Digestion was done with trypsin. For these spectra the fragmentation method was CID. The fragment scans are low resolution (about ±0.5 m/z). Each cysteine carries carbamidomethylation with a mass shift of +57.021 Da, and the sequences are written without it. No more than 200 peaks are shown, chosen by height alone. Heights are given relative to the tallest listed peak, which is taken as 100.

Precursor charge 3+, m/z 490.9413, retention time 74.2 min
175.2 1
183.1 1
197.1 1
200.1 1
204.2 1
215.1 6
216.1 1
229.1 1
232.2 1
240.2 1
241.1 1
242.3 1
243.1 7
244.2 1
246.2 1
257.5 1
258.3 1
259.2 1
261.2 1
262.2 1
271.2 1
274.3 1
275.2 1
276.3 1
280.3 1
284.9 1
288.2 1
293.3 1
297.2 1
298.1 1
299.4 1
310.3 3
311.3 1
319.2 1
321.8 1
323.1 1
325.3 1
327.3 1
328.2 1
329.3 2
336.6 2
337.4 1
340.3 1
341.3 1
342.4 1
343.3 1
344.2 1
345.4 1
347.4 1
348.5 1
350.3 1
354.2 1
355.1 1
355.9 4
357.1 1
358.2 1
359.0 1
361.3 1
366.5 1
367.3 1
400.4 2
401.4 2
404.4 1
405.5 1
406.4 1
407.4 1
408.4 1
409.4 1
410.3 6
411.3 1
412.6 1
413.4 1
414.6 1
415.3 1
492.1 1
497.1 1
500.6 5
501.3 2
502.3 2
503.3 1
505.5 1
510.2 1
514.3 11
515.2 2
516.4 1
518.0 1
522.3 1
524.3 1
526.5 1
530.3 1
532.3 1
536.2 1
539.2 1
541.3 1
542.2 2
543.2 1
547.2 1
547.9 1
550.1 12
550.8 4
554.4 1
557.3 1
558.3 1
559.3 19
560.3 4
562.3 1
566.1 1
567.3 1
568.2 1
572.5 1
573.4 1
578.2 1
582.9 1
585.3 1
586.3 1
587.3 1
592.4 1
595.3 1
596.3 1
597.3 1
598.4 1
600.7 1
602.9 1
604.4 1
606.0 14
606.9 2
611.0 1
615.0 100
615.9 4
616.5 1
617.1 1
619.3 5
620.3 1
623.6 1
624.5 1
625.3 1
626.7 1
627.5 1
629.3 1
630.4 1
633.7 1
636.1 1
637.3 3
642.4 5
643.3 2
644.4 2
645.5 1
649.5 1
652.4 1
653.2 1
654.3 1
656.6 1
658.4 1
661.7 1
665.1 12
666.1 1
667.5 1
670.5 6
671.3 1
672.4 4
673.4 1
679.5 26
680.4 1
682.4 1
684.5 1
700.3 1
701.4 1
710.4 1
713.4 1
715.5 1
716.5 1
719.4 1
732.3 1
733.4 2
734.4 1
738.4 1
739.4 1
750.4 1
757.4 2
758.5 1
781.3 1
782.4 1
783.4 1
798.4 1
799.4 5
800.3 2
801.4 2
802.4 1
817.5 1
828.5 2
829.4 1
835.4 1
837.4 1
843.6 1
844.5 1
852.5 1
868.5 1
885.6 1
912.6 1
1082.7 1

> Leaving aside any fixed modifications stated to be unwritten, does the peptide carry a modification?
The answer is no.

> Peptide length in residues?
The peptide has 13 residues.

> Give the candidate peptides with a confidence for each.
  LEEVAQELGQKVK, 99%

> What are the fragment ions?
559.3 [y5]; 672.4 [y6]; 801.4 [y7]; 500.6 [y9++]; 550.1 [y10++]; 615.0 [y11++]; 410.3 [y11+++]; 679.5 [y12++]; 243.1 [b2]; 799.4 [b7]; 606.0 [y11-H2O++]; 215.1 [a2]; 514.3 [a5]; 560.3 [y5 isotope]; 673.4 [y6 isotope]; 800.3 [b7 isotope]; 802.4 [y7 isotope]